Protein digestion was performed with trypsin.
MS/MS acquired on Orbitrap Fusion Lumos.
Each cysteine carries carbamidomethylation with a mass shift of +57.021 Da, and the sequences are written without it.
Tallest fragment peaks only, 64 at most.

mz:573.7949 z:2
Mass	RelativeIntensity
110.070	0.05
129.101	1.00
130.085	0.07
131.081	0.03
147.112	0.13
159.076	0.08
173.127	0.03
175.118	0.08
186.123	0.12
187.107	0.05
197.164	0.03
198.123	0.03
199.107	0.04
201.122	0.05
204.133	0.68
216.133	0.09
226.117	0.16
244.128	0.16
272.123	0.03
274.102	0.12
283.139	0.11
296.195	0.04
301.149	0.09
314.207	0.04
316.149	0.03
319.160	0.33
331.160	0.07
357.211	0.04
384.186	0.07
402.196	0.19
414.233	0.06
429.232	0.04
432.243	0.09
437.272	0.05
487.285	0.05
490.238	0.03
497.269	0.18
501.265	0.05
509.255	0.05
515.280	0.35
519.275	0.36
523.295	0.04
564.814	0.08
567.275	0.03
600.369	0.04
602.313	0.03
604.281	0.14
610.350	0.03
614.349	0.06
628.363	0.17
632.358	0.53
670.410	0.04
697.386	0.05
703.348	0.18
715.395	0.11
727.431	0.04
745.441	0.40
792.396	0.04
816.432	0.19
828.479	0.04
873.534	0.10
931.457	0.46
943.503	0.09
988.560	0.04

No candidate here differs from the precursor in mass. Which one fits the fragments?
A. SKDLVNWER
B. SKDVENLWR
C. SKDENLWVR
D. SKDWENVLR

A fits best. Counting the matched b and y ions gives 8 for A, 5 for B, 5 for C and 5 for D.

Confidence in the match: 0.99
Labelled peaks: y1 = 175.118 | y3 = 490.238 | y4 = 604.281 | y5 = 703.348 | y6 = 816.432 | y7 = 931.457 | b2 = 216.133 | b3 = 331.160 | b2-H2O = 198.123 | b2-NH3 = 199.107
Another precursor seems to contribute: TGDKIISIDGK, 2+, precursor 573.82. Ions: y1 = 147.112 | b2 = 159.076 | y2 = 204.133 | b3 = 274.102 | y3 = 319.160 | b4 = 402.196 | y4 = 432.243 | b5 = 515.280 | y5 = 519.275 | b6 = 628.363 | y6 = 632.358 | b7 = 715.395 | y7 = 745.441 | b8 = 828.479 | y8 = 873.534 | b9 = 943.503 | y9 = 988.560